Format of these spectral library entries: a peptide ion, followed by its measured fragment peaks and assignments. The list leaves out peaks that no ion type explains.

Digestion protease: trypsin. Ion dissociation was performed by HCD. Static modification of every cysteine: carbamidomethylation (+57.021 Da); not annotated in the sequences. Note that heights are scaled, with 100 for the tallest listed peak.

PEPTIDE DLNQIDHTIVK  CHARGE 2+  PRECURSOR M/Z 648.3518
147.113	55	y1
201.123	100	a2
229.117	19	b2
243.110	17	int(NQ)
343.162	22	b3
357.180	27	int(QID)
597.373	30	y5
712.397	18	y6
825.495	24	y7
937.439	23	b8
1067.575	25	y9
Assignment confidence: 99%

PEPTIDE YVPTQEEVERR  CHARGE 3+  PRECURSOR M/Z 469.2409
175.118	27	y1
197.128	7	int(VP)
235.144	66	a2
327.165	7	int(PTQ)
331.218	10	y2
381.863	17	y9^3
460.266	31	y3
473.241	14	y7^2
523.765	40	y8^2
563.284	10	y9-H2O^2
563.777	16	y9-NH3^2
572.290	100	y9^2
928.440	8	b8-H2O
Assignment confidence: 99%

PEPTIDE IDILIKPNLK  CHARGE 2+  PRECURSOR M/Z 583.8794
129.102	74	y1-H2O
147.113	24	y1
201.123	51	a2
227.176	18	int(IL)
229.118	100	b2
342.203	43	b3
471.291	70	y4
599.390	40	y5
712.471	31	y6
825.554	23	y7
938.641	17	y8
Assignment confidence: 99%